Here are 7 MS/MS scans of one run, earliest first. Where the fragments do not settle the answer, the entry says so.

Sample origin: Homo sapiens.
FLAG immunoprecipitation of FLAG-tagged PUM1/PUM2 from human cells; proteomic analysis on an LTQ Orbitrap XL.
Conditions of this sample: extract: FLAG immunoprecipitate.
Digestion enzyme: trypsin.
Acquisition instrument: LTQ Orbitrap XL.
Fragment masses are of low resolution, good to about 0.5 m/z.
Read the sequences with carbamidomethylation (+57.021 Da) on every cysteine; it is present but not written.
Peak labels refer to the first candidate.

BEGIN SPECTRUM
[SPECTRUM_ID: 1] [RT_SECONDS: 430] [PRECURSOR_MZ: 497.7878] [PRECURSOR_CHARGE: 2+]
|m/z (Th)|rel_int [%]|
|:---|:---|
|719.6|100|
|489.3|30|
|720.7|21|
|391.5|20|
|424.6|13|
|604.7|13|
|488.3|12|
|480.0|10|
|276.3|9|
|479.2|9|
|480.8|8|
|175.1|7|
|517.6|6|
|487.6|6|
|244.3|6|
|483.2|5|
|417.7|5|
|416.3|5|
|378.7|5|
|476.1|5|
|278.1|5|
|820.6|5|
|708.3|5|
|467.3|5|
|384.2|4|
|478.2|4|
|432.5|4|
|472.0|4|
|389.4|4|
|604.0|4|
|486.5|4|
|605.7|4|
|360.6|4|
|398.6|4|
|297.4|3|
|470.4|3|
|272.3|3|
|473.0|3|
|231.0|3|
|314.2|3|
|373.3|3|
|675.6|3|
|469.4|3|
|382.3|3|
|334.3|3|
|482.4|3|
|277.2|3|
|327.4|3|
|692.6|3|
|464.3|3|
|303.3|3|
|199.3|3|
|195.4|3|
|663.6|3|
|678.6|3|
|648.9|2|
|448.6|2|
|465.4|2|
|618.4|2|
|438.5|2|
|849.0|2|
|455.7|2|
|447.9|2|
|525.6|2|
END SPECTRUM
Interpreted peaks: y6 (719.6); y6 M+1 (720.7); b3 (391.5); y7^2 (424.6); y5 (604.7); b2 (276.3); y4 (517.6); b7 (820.6); y5 M+1 (605.7); b3-H2O (373.3); b6 (692.6); y2 (303.3)
Proposed peptides: {"FKDSTIKR": "very strong, 99%"}
PTMs: none
Monoisotopic mass: 993.5607 Da
Cleavages seen: 6 of 7
Organism: Homo sapiens
Observed mass: 993.561 Da

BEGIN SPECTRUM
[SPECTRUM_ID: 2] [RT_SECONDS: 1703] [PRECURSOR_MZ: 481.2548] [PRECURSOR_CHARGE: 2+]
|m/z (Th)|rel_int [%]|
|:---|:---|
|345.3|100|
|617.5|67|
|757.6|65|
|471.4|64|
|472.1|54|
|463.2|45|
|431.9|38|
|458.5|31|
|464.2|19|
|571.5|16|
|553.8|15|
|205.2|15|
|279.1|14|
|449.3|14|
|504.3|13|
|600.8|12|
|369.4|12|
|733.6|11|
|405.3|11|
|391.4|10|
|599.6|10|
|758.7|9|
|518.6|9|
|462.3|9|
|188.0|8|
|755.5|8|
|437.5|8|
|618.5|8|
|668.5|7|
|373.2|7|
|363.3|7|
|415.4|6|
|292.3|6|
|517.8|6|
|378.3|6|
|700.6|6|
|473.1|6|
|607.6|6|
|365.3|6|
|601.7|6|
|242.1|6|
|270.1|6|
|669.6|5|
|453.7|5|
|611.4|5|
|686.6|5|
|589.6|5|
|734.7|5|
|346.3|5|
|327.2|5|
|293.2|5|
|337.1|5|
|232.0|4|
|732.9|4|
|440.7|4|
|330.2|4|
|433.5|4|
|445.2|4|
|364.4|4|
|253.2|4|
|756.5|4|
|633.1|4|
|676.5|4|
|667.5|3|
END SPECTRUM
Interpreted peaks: y3 (345.3); b6 (617.5); y7 (757.6); prec-H2O^2 (472.1); y4 (458.5); y5 (571.5); b2 (205.2); b5 (504.3); b4 (391.4); y7 M+1 (758.7); b6 M+1 (618.5); b4-H2O (373.2); a4 (363.3); y6 (700.6)
Proposed peptides: {"GM[Oxidation]GELLPTK": "very strong, 99%"}
PTMs: oxidation on M2
Monoisotopic mass: 960.4950 Da
Cleavages seen: 5 of 8
Organism: Homo sapiens
Observed mass: 960.495 Da

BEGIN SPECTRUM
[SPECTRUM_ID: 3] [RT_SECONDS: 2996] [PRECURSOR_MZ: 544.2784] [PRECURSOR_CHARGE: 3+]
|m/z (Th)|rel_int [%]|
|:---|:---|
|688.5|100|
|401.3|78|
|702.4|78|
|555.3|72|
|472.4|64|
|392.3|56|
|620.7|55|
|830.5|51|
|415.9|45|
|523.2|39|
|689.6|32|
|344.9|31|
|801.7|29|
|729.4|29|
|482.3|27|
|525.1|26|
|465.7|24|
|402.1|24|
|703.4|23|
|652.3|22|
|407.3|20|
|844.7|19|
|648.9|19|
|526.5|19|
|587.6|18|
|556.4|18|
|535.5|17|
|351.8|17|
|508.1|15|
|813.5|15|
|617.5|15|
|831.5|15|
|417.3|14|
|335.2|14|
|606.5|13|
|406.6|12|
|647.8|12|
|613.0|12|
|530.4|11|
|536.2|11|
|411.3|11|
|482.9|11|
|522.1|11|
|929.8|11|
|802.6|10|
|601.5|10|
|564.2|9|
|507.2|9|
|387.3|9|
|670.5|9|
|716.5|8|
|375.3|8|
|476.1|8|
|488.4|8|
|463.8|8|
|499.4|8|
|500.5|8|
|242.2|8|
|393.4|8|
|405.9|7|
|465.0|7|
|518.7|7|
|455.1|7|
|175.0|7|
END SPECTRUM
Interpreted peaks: b7 (688.5); b8^2 (401.3); y5 (702.4); y4 (555.3); y7^2 (472.4); y3 (392.3); b11^2 (620.7); y6 (830.5); y6^2 (415.9); b7 M+1 (689.6); b7^2 (344.9); b8 (801.7); b9^2 (465.7); y5 M+1 (703.4); b4 (407.3); b12^2 (648.9); y4 M+1 (556.4); y5^2 (351.8); y8^2 (508.1); b6 (617.5); y6 M+1 (831.5); y2 (335.2); y10^2 (613.0); b9 (929.8); b8 M+1 (802.6); b7-H2O (670.5); y3 M+1 (393.4)
Proposed peptides: {"GHVLPLALQM[Oxidation]YGCR": "very strong, 99%"}
PTMs: oxidation on M10
Monoisotopic mass: 1629.8120 Da
Cleavages seen: 8 of 13
Organism: Homo sapiens
Observed mass: 1629.813 Da

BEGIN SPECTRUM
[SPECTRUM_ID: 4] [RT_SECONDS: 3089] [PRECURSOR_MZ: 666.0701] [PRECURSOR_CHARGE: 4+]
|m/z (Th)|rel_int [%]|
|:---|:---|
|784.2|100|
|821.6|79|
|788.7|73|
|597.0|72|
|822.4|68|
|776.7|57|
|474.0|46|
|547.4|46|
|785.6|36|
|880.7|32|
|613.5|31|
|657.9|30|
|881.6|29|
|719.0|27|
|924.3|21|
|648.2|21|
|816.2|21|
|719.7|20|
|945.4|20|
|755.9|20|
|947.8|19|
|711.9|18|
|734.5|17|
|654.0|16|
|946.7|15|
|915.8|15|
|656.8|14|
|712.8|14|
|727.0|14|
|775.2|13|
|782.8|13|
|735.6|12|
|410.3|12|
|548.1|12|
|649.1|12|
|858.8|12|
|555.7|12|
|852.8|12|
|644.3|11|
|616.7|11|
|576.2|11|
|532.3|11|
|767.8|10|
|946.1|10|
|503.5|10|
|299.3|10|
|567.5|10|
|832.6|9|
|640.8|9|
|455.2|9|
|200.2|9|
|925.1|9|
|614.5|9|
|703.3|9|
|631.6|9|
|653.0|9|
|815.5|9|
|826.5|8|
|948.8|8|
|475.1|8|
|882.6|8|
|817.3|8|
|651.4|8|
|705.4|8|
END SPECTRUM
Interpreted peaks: y20^3 (821.6); y19^3 (788.7); y10^2 (597.0); y13^2 (776.7); y9^2 (547.4); b10^2 (613.5); y12^2 (719.0); b9^2 (555.7); b5 (576.2); b3 (299.3); b7 (832.6); b2 (200.2); y6-NH3 (703.3)
Proposed peptides: {"AQVYNKQDYDLMVFPESDSQKR": "very strong, 99%"}
PTMs: none
Monoisotopic mass: 2660.2541 Da
Cleavages seen: 8 of 21
Organism: Homo sapiens
Observed mass: 2660.251 Da

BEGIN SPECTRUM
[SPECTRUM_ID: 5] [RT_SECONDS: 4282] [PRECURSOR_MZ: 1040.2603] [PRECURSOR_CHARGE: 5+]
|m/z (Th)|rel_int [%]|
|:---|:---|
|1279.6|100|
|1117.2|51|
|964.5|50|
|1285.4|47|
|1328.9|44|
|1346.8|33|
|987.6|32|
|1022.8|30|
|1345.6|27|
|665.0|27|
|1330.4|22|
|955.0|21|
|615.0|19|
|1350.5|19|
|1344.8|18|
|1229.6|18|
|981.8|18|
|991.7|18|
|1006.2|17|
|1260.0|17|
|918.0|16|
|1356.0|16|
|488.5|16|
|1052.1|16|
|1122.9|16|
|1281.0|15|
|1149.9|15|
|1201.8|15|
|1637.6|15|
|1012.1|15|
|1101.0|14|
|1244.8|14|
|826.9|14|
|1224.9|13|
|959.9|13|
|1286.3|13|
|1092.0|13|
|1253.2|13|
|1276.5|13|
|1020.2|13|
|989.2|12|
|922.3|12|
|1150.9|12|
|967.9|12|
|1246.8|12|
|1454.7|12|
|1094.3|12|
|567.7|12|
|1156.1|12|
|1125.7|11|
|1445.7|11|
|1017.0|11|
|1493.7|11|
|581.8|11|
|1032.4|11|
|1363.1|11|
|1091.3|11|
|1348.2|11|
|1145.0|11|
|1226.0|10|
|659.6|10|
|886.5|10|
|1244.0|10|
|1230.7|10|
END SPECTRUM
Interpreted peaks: nothing assigned
Proposed peptides: unassigned
Observed mass: 5196.265 Da

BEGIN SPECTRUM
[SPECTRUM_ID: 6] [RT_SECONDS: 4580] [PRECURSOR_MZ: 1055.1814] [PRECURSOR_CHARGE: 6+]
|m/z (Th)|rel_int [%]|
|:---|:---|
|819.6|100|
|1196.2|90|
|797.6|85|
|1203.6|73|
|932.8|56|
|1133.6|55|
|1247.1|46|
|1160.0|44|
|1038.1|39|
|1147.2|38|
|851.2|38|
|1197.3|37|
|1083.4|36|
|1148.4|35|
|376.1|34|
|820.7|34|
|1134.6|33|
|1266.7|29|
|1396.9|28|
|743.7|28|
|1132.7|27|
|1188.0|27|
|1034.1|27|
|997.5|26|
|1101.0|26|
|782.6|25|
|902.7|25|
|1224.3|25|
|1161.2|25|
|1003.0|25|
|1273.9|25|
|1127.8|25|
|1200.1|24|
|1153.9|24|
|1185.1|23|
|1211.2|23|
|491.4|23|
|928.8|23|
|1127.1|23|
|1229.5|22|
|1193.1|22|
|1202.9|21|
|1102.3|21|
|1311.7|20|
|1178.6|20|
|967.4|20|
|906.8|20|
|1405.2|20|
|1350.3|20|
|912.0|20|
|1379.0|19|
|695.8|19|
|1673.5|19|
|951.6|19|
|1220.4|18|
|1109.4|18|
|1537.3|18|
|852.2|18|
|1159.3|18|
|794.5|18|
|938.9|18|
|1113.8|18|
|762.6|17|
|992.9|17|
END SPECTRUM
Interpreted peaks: nothing assigned
Proposed peptides: no peptide assigned
Observed mass: 6325.045 Da

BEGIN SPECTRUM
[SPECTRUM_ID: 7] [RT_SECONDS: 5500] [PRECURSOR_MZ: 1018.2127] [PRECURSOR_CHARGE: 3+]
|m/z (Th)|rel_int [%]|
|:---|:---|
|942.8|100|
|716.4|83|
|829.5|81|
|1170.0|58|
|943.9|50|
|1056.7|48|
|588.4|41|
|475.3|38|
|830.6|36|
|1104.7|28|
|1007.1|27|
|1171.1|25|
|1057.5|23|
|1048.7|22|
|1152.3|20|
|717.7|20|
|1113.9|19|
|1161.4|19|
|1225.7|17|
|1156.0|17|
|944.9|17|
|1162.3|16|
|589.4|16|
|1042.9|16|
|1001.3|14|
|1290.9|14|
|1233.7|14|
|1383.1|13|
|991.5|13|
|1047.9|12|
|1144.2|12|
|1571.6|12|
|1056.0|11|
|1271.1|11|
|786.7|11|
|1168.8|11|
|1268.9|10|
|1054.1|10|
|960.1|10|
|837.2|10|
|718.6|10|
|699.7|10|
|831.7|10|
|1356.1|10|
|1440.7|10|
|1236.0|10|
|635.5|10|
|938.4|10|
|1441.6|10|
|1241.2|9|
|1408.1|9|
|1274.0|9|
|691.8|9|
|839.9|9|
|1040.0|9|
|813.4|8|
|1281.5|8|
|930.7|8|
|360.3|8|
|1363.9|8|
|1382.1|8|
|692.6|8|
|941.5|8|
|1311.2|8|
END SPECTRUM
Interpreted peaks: b7 or y18^2 (942.8); b9 or b20^2 (1170.0); b10 (1271.1); b6 (786.7); b22^2 (1268.9)
Proposed peptides: {"IENDWKRLNTLAHYQVPDGSVVALVSK": "very weak, 35%"}
Observed mass: 3051.616 Da